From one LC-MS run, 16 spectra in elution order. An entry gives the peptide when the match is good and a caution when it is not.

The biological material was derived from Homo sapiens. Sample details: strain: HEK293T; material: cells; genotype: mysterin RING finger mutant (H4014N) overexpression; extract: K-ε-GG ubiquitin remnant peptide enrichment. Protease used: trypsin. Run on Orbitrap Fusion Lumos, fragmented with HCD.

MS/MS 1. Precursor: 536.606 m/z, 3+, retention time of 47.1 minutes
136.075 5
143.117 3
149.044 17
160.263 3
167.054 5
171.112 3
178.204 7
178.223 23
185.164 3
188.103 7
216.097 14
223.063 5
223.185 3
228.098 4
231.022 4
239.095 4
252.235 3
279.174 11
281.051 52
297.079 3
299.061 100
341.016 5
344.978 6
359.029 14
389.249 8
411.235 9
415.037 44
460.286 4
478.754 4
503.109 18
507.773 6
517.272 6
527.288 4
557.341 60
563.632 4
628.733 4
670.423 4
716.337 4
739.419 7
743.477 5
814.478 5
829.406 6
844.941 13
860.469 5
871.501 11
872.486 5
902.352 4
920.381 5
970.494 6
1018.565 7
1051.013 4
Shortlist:
1. NTESSAFGGSLPAK[GG]K [toss-up]
2. NTESSAFGGSLPAKK[GG] [toss-up]
Peak annotations for the leading candidate:
* 389.249 = y(2)
* 460.286 = y(3)
* 557.341 = y(4)
* 279.174 = y(4)²⁺
* 670.423 = y(5)
* 814.478 = y(7)
* 871.501 = y(8)
* 1018.565 = y(9)
* 216.097 = b(2)
* 920.381 = b(10)-H2O
* 188.103 = a(2)
* 411.235 = PAK[GG] internal

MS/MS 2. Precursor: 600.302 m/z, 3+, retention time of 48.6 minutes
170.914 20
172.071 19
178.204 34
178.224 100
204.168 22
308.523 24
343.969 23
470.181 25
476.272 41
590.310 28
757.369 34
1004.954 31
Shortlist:
1. WVHAEMVNK[GG]NSELK [toss-up]
Peak annotations:
* 476.272 = y(4)
* 590.310 = y(5)
* 757.369 = y(12)²⁺

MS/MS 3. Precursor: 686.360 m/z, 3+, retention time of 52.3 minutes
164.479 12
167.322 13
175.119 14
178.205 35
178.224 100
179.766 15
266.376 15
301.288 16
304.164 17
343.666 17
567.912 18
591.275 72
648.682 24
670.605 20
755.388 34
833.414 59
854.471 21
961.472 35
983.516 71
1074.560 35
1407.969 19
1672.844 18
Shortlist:
1. KGIQEAQVELQK[GG]ASEER [very likely]
Chemical formula: C85H145N27O32; Intensity explained: 48%; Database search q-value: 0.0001
Peak annotations:
* 175.119 = y(1)
* 304.164 = y(2)
* 591.275 = y(5)
* 833.414 = y(6)
* 961.472 = y(7)
* 1074.560 = y(8)
* 854.471 = b(8)
* 983.516 = b(9)

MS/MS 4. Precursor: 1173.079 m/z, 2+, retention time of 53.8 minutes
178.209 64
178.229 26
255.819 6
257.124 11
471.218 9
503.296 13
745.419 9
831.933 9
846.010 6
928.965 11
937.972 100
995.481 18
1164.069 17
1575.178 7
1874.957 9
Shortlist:
1. GGAAVDPDSGLEHSAHVLEK[GG]GGK [very likely]
Chemical formula: C98H157N31O36; Intensity explained: 65%; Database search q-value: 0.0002
Peak annotations:
* 503.296 = y(4)
* 745.419 = y(6)
* 831.933 = y(15)²⁺
* 1874.957 = y(17)
* 937.972 = y(17)²⁺
* 995.481 = y(18)²⁺
* 257.124 = b(4)
* 471.218 = b(6)
* 928.965 = y(17)-H2O²⁺
* 1164.069 = precursor-H2O²⁺

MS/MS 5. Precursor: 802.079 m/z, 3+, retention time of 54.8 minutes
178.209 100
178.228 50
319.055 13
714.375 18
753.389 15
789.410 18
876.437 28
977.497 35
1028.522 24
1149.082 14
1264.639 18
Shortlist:
1. TRK[GG]EAAWAITNATSGGSAEQIK [toss-up]
Peak annotations:
* 789.410 = y(8)
* 876.437 = y(9)
* 977.497 = y(10)
* 1028.522 = b(8)
* 714.375 = b(12)²⁺
* 753.389 = b(6)-H2O

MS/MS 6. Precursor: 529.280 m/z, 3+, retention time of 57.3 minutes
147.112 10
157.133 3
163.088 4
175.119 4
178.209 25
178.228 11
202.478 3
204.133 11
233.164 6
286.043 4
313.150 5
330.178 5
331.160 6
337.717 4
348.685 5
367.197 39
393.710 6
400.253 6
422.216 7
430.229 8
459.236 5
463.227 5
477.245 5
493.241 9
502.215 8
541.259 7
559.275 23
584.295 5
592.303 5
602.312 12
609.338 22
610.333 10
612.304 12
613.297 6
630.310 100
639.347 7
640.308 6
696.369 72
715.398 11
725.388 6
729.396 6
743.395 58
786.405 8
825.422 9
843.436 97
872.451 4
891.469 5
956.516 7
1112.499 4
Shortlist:
1. KSDVEAIFSK[GG]YGK [near certain]
Chemical formula: C71H112N18O23; Intensity explained: 81%; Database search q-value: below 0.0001
Peak annotations:
* 147.112 = y(1)
* 204.133 = y(2)
* 367.197 = y(3)
* 609.338 = y(4)
* 696.369 = y(5)
* 348.685 = y(5)²⁺
* 843.436 = y(6)
* 422.216 = y(6)²⁺
* 956.516 = y(7)
* 331.160 = b(3)
* 430.229 = b(4)
* 559.275 = b(5)
* 630.310 = b(6)
* 743.395 = b(7)
* 592.303 = y(4)-NH3
* 825.422 = y(6)-H2O
* 313.150 = b(3)-H2O
* 541.259 = b(5)-H2O
* 612.304 = b(6)-H2O
* 725.388 = b(7)-H2O
* 872.451 = b(8)-H2O
* 602.312 = a(6)
* 715.398 = a(7)
* 330.178 = SK[GG] internal
* 459.236 = FSK[GG]-H2O internal
* 463.227 = K[GG]YG internal
* 477.245 = FSK[GG] internal
* 493.241 = SK[GG]Y internal
* 640.308 = FSK[GG]Y internal

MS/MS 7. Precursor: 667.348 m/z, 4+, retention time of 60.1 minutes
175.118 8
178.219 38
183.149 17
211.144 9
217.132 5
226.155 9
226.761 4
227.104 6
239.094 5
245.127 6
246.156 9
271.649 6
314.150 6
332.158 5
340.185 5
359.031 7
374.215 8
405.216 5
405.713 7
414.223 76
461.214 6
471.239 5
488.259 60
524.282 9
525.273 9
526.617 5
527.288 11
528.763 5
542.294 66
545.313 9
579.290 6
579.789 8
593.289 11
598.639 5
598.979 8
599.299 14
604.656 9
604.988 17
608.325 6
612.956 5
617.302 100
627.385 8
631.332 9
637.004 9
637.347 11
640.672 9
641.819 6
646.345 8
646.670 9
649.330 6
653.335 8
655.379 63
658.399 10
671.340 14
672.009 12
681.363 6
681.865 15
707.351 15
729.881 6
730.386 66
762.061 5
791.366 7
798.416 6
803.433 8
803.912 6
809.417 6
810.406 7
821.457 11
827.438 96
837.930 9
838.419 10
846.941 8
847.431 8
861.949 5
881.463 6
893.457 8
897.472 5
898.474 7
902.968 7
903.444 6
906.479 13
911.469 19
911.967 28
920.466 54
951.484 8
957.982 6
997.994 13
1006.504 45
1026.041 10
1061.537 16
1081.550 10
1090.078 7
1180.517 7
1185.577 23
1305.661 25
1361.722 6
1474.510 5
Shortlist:
1. KPTSQIPETK[GG]HPFSFPLENQAR [near certain]
Chemical formula: C119H184N34O36; Intensity explained: 68%; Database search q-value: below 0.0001
Peak annotations:
* 175.118 = y(1)
* 246.156 = y(2)
* 374.215 = y(3)
* 488.259 = y(4)
* 617.302 = y(5)
* 730.386 = y(6)
* 827.438 = y(7)
* 414.223 = y(7)²⁺
* 1061.537 = y(9)
* 1305.661 = y(11)
* 653.335 = y(11)²⁺
* 893.457 = y(14)²⁺
* 957.982 = y(15)²⁺
* 1006.504 = y(16)²⁺
* 671.340 = y(16)³⁺
* 226.155 = b(2)
* 542.294 = b(5)
* 271.649 = b(5)²⁺
* 655.379 = b(6)
* 1361.722 = b(11)
* 681.363 = b(11)²⁺
* 846.941 = b(14)²⁺
* 920.466 = b(15)²⁺
* 810.406 = y(7)-NH3
* 405.216 = y(7)-H2O²⁺
* 405.713 = y(7)-NH3²⁺
* 997.994 = y(16)-NH3²⁺
* 524.282 = b(5)-H2O
* 525.273 = b(5)-NH3
* 837.930 = b(14)-H2O²⁺
* 838.419 = b(14)-NH3²⁺
* 911.469 = b(15)-H2O²⁺
* 911.967 = b(15)-NH3²⁺
* 1081.550 = b(18)-NH3²⁺
* 627.385 = a(6)
* 183.149 = IP-CO internal
* 211.144 = IP internal
* 217.132 = PF-CO internal
* 227.104 = PE internal
* 245.127 = PF internal
* 314.150 = PFS-H2O internal
* 332.158 = PFS internal
* 340.185 = IPE internal
* 707.351 = PETK[GG]H internal

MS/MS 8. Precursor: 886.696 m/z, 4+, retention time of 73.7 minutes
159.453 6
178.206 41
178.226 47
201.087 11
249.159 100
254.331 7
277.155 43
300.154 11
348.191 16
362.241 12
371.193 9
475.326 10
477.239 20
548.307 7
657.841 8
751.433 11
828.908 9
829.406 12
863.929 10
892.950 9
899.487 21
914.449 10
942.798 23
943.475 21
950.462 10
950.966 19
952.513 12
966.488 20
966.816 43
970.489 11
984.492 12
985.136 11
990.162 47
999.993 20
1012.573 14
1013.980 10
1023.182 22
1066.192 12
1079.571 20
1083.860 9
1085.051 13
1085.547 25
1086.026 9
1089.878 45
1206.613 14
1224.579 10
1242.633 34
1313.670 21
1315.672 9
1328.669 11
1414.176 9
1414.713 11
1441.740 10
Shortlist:
1. YLAEVAAGDDK[GG]KGIVDQSQQAYQEAFEISKK [toss-up]
2. YLAEVAAGDDKK[GG]GIVDQSQQAYQEAFEISKK [toss-up]
Peak annotations for the leading candidate:
* 362.241 = y(3)
* 475.326 = y(4)
* 751.433 = y(6)
* 1079.571 = y(9)
* 1242.633 = y(10)
* 1313.670 = y(11)
* 1441.740 = y(12)
* 828.908 = y(14)²⁺
* 892.950 = y(15)²⁺
* 950.462 = y(16)²⁺
* 999.993 = y(17)²⁺
* 1085.051 = y(19)²⁺
* 942.798 = y(24)³⁺
* 966.488 = y(25)³⁺
* 990.162 = y(26)³⁺
* 1023.182 = y(27)³⁺
* 1066.192 = y(28)³⁺
* 1089.878 = y(29)³⁺
* 277.155 = b(2)
* 348.191 = b(3)
* 477.239 = b(4)
* 1414.713 = b(13)-H2O
* 1224.579 = b(22)-NH3²⁺
* 249.159 = a(2)
* 201.087 = AE internal
* 300.154 = AEV internal
* 371.193 = AEVA internal
* 829.406 = y(14)²⁺ 13C
* 950.966 = y(16)²⁺ 13C
* 966.816 = y(25)³⁺ 13C
* 1085.547 = y(19)²⁺ 13C

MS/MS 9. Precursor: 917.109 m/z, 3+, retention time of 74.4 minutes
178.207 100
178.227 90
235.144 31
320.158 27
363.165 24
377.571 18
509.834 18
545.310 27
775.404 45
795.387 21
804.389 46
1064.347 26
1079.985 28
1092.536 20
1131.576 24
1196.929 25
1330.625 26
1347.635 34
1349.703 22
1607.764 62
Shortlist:
1. VYGAAIQFYEPYSEENLTEK[GG]QR [very likely]
Chemical formula: C123H181N31O41; Intensity explained: 52%; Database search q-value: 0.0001
Peak annotations:
* 545.310 = y(3)
* 775.404 = y(5)
* 1131.576 = y(8)
* 1347.635 = y(10)
* 1607.764 = y(12)
* 804.389 = y(12)²⁺
* 320.158 = b(3)
* 1330.625 = y(10)-NH3
* 795.387 = y(12)-H2O²⁺
* 235.144 = a(2)
* 363.165 = YGAA internal

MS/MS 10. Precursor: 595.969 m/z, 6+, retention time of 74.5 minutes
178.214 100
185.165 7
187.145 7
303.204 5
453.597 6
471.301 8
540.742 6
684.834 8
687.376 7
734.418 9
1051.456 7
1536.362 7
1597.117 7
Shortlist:
1. VHLVGIDIFTGKK[GG]YEDIC[Carbamidomethyl]PSTHNM[Oxidation]DVPNIK [long shot]
2. VHLVGIDIFTGK[GG]KYEDIC[Carbamidomethyl]PSTHNM[Oxidation]DVPNIK [long shot]
Peak annotations for the leading candidate:
* 471.301 = y(4)
* 684.834 = y(12)²⁺
* 734.418 = b(7)

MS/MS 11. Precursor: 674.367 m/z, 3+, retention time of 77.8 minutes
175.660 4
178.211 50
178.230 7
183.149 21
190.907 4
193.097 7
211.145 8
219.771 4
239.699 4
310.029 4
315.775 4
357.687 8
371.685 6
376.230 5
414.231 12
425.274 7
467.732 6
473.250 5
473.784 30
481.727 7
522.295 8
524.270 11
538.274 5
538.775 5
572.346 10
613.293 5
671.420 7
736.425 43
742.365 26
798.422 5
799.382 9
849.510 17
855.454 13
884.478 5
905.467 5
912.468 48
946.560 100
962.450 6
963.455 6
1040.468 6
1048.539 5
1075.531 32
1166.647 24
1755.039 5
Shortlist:
1. K[GG]HSQFIGYPITLFVEK [very likely]
Chemical formula: C96H145N23O25; Intensity explained: 67%; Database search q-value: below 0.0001
Peak annotations:
* 522.295 = y(4)
* 736.425 = y(6)
* 849.510 = y(7)
* 946.560 = y(8)
* 473.784 = y(8)²⁺
* 1166.647 = y(10)
* 742.365 = b(5)
* 371.685 = b(5)²⁺
* 855.454 = b(6)
* 912.468 = b(7)
* 1075.531 = b(8)
* 538.274 = b(8)²⁺
* 884.478 = a(7)
* 183.149 = PI-CO internal
* 211.145 = PI internal
* 425.274 = PITL internal
* 572.346 = PITLF internal
* 538.775 = b(8)²⁺ 13C

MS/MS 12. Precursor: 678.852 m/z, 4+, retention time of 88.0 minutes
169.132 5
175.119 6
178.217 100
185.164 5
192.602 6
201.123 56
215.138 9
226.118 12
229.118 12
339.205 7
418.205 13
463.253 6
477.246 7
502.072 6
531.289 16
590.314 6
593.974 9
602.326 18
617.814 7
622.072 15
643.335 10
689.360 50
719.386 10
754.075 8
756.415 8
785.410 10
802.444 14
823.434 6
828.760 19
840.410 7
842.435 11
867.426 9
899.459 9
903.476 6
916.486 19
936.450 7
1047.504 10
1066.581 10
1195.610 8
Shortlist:
1. DLPGALDEKELIEK[GG]MNLSAIQDR [toss-up]
2. DLPGALDEK[GG]ELIEKMNLSAIQDR [long shot]
Peak annotations for the leading candidate:
* 175.119 = y(1)
* 418.205 = y(3)
* 531.289 = y(4)
* 602.326 = y(5)
* 689.360 = y(6)
* 802.444 = y(7)
* 916.486 = y(8)
* 828.760 = y(21)³⁺
* 229.118 = b(2)
* 785.410 = y(7)-NH3
* 899.459 = y(8)-NH3
* 201.123 = a(2)
* 226.118 = PGA internal
* 339.205 = LPGA internal

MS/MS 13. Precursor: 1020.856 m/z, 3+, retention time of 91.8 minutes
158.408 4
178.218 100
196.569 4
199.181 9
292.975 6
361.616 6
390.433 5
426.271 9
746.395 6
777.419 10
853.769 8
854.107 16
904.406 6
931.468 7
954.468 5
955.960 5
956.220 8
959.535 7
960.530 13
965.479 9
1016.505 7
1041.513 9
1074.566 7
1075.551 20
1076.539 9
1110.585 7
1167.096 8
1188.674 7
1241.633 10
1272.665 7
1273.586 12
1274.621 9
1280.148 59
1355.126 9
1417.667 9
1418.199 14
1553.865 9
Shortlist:
1. LLGSMPENAQIDDDVFDKINK[GG]AMLIR [toss-up]
2. LLGSMPENAQIDDDVFDK[GG]INKAMLIR [long shot]
Peak annotations for the leading candidate:
* 959.535 = y(7)
* 1074.566 = y(17)²⁺
* 1167.096 = y(19)²⁺
* 1280.148 = y(21)²⁺
* 1417.667 = y(24)²⁺
* 1041.513 = b(10)
* 199.181 = a(2)

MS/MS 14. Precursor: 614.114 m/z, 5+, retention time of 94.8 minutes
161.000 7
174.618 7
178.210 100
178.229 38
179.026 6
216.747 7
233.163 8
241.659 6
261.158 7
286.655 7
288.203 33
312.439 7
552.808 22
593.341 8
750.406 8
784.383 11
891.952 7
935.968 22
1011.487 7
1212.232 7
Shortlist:
1. AGSLKDPDVAELFFK[GG]DDPEKLFSDLR [toss-up]
Peak annotations:
* 288.203 = y(2)
* 750.406 = y(6)
* 552.808 = y(9)²⁺
* 935.968 = y(14)²⁺
* 286.655 = b(6)²⁺
* 784.383 = b(8)

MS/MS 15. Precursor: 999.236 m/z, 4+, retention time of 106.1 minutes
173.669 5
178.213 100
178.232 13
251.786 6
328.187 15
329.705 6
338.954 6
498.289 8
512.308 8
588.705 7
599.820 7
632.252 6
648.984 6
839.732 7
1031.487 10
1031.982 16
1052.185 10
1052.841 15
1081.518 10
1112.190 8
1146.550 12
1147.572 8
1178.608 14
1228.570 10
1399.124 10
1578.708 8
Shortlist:
1. VDIVAINDPFIDLNYMVYM[Oxidation]FQYDSTHGKFHGTVK [toss-up]
2. VDIVAINDPFIDLNYM[Oxidation]VYMFQYDSTHGKFHGTVK [long shot]
Peak annotations for the leading candidate:
* 599.820 = y(11)²⁺
* 1031.487 = y(17)²⁺
* 1146.550 = y(19)²⁺
* 1399.124 = y(23)²⁺
* 1052.185 = y(26)³⁺
* 328.187 = b(3)
* 498.289 = b(5)
* 1031.982 = y(17)²⁺ 13C

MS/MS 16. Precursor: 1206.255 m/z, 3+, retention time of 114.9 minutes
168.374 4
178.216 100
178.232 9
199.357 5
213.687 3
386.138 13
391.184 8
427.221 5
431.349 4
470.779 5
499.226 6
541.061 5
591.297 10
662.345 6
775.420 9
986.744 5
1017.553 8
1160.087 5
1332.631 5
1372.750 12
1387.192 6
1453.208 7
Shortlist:
1. [Acetyl]-MDPLSELQDDLTLDDTSEALNQLK[GG]LASIDEK [very likely]
Chemical formula: C152H250N38O61S; Intensity explained: 32%; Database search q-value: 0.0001
Peak annotations:
* 391.184 = y(3)
* 591.297 = y(5)
* 662.345 = y(6)
* 775.420 = y(7)
* 1017.553 = y(8)
* 1372.750 = y(11)
* 386.138 = b(3)
* 499.226 = b(4)
* 427.221 = PLSE internal